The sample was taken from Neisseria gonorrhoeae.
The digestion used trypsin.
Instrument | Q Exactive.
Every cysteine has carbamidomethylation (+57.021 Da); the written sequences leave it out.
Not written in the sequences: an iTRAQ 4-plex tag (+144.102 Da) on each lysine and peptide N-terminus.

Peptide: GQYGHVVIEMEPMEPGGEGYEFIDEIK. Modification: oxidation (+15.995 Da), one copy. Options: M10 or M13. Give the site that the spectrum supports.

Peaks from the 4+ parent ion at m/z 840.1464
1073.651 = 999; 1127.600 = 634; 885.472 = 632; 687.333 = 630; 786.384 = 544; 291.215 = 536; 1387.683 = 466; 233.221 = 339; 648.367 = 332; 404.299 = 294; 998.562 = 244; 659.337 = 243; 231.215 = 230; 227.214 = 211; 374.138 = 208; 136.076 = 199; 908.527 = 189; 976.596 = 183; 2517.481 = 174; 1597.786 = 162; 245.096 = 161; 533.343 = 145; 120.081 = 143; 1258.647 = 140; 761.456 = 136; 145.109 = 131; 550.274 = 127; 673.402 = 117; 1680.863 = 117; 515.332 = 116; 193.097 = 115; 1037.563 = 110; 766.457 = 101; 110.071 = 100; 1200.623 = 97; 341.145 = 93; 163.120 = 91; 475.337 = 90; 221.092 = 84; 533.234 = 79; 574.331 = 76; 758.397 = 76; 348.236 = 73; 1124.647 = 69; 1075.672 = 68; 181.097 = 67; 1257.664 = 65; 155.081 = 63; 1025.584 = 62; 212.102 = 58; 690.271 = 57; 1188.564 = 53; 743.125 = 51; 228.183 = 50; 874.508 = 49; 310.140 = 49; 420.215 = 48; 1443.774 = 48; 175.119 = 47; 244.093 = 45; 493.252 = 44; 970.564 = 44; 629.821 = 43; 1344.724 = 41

Assigned site M13: GQYGHVVIEMEPM(ox)EPGGEGYEFIDEIK. Fits M13, not M10: b10^2+ at 629.821, b10 at 1258.647 and b11 at 1387.683.

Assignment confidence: very likely
Ions assigned: 1127.600 b9, 885.472 b7, 687.333 b5, 291.215 y1, 1387.683 b11, 648.367 y4, 404.299 y2, 998.562 b8, 659.337 a5, 374.138 int. EPM(ox), 136.076 imm(Y), 908.527 y6, 1597.786 y13, 245.096 int. PM(ox), 533.343 y3, 120.081 imm(F), 1258.647 b10, 761.456 y5, 145.109 whole tag, 550.274 b4, 515.332 y3-18, 193.097 int. YG-28, 1037.563 y7, 110.071 imm(H), 1200.623 y8, 341.145 int. EPGG, 221.092 int. YG, 1257.664 y9, 155.081 int. PG, 212.102 int. PGG, 244.093 int. GGE, 493.252 b3, 970.564 a8, 629.821 b10^2+